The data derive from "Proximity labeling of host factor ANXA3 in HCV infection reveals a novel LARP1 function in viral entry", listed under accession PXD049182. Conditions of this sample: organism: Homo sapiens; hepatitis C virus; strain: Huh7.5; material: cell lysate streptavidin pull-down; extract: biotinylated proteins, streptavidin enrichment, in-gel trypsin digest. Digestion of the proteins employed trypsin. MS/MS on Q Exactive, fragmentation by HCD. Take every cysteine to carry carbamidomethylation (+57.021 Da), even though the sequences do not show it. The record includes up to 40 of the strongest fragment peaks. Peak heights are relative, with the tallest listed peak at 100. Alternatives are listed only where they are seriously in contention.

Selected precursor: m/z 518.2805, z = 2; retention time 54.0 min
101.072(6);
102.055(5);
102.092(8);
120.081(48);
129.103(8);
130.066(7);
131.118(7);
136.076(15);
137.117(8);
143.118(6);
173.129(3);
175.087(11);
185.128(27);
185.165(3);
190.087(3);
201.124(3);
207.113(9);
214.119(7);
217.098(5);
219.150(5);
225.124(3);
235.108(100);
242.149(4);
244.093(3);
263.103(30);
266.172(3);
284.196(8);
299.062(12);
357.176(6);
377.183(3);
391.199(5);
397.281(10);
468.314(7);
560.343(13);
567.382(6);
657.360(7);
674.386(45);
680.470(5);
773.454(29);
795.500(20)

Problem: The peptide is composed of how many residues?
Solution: 8 residues.

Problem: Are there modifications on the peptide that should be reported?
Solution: Yes. To report: a heavy SILAC label on R8.

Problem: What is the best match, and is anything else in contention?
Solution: DFVNYLVR[Label:13C(6)15N(4)] (high)

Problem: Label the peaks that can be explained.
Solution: [(120.081, "imm(F)"), (136.076, "imm(Y)"), (185.128, "y1"), (214.119, "int(VN)"), (235.108, "a2"), (263.103, "b2"), (284.196, "y2"), (377.183, "int(VNY)"), (391.199, "int(NYL)"), (397.281, "y3"), (560.343, "y4"), (657.360, "y5-NH3"), (674.386, "y5"), (773.454, "y6")]